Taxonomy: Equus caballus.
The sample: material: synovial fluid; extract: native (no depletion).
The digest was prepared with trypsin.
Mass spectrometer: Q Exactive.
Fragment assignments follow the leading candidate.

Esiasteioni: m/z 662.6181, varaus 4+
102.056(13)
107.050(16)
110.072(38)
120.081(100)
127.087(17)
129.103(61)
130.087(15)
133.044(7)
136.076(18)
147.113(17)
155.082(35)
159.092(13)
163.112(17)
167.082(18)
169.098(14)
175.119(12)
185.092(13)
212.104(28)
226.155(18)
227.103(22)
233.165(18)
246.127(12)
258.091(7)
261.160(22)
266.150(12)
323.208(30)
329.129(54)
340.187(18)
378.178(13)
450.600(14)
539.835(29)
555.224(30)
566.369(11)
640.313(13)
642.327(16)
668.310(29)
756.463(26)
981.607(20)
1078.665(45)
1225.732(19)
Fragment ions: y1 = 147.113; y6 = 756.463; y8 = 981.607; y9 = 1078.665; y9^2 = 539.835; y10 = 1225.732; b2 = 258.091; b3 = 329.129; b5 = 555.224; b6 = 668.310; y1-H2O = 129.103; y1-NH3 = 130.087; a1 = 133.044; a6 = 640.313; internal PG-CO = 127.087; internal PG = 155.082; internal PS-H2O = 167.082; internal PA = 169.098; internal PS = 185.092; internal PGG = 212.104; internal PK = 226.155; internal PE = 227.103; internal FI-CO = 233.165; internal FI = 261.160; internal PAP = 266.150; internal PPK = 323.208; internal PEL = 340.187; Imm-E = 102.056; Imm-F = 120.081
Match: C[Carbamidomethyl]PAPELPGGPSVFIFPPKPK[Carbamidomethyl]DVLK, 25%; else C[Carbamidomethyl]PAPELPGGPSVFIFPPKPKD[Carbamidomethyl]VLK, 10%; else something else, 65%
Precursor neutral mass: 2646.443 Da